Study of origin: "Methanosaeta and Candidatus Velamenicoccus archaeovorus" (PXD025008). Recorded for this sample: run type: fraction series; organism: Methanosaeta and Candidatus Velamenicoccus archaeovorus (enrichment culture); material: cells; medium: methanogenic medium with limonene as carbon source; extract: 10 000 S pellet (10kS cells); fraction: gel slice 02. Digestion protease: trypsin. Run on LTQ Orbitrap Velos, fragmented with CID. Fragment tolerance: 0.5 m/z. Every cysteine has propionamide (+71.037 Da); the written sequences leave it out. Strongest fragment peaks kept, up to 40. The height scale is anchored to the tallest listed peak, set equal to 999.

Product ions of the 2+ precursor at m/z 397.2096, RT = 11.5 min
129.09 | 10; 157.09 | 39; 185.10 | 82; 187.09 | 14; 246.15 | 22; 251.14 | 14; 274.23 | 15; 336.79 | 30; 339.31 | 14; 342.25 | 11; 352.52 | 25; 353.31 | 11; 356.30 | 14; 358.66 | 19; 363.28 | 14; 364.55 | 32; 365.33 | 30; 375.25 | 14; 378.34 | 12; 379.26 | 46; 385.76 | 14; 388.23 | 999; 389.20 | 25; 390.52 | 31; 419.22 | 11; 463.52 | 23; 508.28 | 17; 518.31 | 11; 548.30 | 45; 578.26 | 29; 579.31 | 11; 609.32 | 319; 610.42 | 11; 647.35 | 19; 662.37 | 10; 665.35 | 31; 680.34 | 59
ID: IATDM[+15.9949]VK (prob. 0.99)
Modified residues: oxidation on M5
Monoisotopic mass: 792.4051 Da
Matched intensity: 74%
Cleavages seen: 3 of 6
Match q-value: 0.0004
Neutral mass: 792.405 Da
Residues whose order the peaks leave open: T3-M5, V6-K7
Labelled peaks:
388.23 → parent-H2O++
609.32 → y(5)
185.10 → b(2)
680.34 → y(6)
548.30 → b(5)
157.09 → a(2)
246.15 → y(2)
610.42 → y(5) isotope